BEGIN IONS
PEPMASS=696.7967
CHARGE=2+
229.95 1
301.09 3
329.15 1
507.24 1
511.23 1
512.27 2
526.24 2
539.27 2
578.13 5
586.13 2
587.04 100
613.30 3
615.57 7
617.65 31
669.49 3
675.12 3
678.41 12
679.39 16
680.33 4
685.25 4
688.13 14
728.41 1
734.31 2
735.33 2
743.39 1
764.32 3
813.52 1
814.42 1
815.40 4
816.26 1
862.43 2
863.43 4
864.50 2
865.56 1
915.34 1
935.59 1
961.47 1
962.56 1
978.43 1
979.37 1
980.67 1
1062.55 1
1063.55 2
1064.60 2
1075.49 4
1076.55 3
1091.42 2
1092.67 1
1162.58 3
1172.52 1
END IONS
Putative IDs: {"YGPPYSC[Carbamidomethyl]EQC[Carbamidomethyl]K[Label:2H(4)]": "99%"}
Theoretical neutral mass: 1391.5788 Da
Bond coverage: 4 of 10
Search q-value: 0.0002
From protein: Protein FAM76A (FAM76A, Q8TAV0)
Protein's organism: Homo sapiens
Measured neutral mass: 1391.579 Da
Peak annotations: 587.04 is y9^2; 688.13 is prec-H2O^2; 615.57 is y10^2; 1075.49 is y8; 815.40 is y6; 1076.55 is y8 iso1; 816.26 is y6 iso1

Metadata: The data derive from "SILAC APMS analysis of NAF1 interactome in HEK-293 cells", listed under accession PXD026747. Source organism: Homo sapiens. Recorded for this sample: strain: Flp-In T-REx 293; material: cells; time: 3 h induction. The proteins underwent trypsin digestion. Acquisition instrument: LTQ Orbitrap Elite. Fragments were measured at unit resolution, so match them within 0.5 m/z.